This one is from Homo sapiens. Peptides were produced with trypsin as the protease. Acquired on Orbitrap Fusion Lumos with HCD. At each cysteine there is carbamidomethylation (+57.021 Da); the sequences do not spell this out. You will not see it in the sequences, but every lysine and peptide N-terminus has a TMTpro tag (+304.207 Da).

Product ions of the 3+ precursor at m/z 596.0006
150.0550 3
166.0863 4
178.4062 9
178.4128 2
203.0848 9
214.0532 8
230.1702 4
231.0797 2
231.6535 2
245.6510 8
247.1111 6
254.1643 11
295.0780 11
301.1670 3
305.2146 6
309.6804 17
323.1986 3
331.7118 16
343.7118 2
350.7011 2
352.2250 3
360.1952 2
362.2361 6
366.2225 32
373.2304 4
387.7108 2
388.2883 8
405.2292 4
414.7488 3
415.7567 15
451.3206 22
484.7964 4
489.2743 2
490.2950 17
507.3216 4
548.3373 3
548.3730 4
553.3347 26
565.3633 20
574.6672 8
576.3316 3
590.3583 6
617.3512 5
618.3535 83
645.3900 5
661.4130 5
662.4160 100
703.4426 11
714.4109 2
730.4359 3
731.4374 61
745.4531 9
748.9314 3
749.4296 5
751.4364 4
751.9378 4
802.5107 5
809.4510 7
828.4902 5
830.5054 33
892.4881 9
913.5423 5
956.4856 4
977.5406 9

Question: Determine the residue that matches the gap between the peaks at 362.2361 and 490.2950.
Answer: For a gap of 128.0589, the match is glutamine (Q), with residue mass 128.0586.

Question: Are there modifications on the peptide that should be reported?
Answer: Yes, record oxidation on M6 and oxidation on M7.

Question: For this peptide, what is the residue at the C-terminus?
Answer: Lysine (K)

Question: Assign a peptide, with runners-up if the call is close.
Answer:
#1 GQQLVM[Oxidation]M[Oxidation]PNK - secure

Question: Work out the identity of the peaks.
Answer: 247.1111 internal VM[Oxidation], 295.0780 internal M[Oxidation]M[Oxidation], 305.2146 whole tag, 323.1986 y3-NH3^2, 331.7118 y3^2, 360.1952 internal LVM[Oxidation], 362.2361 b1, 373.2304 y4-CH4SO^2, 405.2292 y4^2, 451.3206 y1, 490.2950 b2, 548.3373 y2-NH3, 565.3633 y2, 574.6672 precursor-CH4SO^3, 590.3583 a3, 618.3535 b3, 645.3900 y3-NH3, 662.4160 y3, 703.4426 a4, 714.4109 b4-NH3, 731.4374 b4, 745.4531 y4-CH4SO, 802.5107 a5, 809.4510 y4, 830.5054 b5, 892.4881 y5-CH4SO, 913.5423 b6-CH4SO, 956.4856 y5, 977.5406 b6

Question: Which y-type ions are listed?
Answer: y1, y2, y3, y4 and y5.

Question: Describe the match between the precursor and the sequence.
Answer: From the calculated m/z, 595.9997, an error of +1.4 ppm follows.

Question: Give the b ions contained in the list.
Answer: b1, b2, b3, b4, b5 and b6.

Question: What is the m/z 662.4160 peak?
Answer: m/z 662.4160 is due to y3, that is, the last 3 residues (PNK), charge 1+.